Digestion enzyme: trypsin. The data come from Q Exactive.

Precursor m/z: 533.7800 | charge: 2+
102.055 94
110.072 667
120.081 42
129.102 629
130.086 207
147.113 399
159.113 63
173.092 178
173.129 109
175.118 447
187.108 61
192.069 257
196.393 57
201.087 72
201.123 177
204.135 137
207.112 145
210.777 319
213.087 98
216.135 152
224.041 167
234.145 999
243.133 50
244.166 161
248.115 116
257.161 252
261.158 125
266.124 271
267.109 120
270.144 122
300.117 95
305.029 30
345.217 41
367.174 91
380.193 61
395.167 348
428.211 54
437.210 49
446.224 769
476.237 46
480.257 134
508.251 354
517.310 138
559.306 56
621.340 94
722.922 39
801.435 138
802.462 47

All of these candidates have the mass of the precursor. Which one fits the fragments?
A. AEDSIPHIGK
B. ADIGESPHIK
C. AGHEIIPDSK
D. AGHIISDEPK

C
Matched b and y ions per candidate: 3 for A, 1 for B, 9 for C and 4 for D.

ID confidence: confident
Matched peaks:
147.113	y1
234.145	y2
446.224	y4
559.306	y5
801.435	y7
266.124	b3
395.167	b4
508.251	b5
621.340	b6
129.102	y1-H2O
130.086	y1-NH3
216.135	y2-H2O
428.211	y4-H2O
248.115	b3-H2O
367.174	a4
480.257	a5
213.087	internal PD
243.133	internal EI
267.109	internal HE
300.117	internal PDS
380.193	internal HEI
102.055	imm. E
110.072	imm. H